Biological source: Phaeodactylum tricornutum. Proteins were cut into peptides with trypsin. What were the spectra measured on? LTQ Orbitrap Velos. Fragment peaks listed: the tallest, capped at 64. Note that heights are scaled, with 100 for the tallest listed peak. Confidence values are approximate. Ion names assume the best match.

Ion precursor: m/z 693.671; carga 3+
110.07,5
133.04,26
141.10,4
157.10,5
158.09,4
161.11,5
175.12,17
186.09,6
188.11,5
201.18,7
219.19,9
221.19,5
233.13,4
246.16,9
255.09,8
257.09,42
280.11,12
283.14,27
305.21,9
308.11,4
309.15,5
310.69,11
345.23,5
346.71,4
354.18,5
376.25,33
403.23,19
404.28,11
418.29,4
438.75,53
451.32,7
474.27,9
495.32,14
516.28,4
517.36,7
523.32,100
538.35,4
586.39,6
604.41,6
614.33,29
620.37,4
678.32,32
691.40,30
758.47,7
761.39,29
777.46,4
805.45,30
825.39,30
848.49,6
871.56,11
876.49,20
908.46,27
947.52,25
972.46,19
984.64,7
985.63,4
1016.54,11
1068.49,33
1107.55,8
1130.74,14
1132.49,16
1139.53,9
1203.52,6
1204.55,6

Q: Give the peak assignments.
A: 175.12 -> y(1); 246.16 -> y(2); 345.23 -> y(3); 474.27 -> y(4); 678.32 -> y(6); 825.39 -> y(7); 972.46 -> y(8); 1132.49 -> y(9); 1203.52 -> y(10); 376.25 -> b(1); 523.32 -> b(2); 620.37 -> b(3); 691.40 -> b(4); 805.45 -> b(5); 876.49 -> b(6); 947.52 -> b(7); 1107.55 -> b(8); 158.09 -> y(1)-17; 614.33 -> y(6)-64; 761.39 -> y(7)-64; 908.46 -> y(8)-64; 1068.49 -> y(9)-64; 1139.53 -> y(10)-64; 495.32 -> a(2); 848.49 -> a(6); 186.09 -> internal AN; 280.11 -> internal C[Carbamidomethyl]F-28; 283.14 -> internal PAN; 308.11 -> internal C[Carbamidomethyl]F; 354.18 -> internal PANA; 133.04 -> immonium C(cam); 305.21 -> cleaved tag

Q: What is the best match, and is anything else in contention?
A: [iTRAQ8plex]-AFPANAAC[Carbamidomethyl]FFGM[Oxidation]EVAR
Confidence: 0.99

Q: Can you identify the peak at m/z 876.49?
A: m/z 876.49 is due to b(6), that is, the first 6 residues (AFPANA), charge 1+.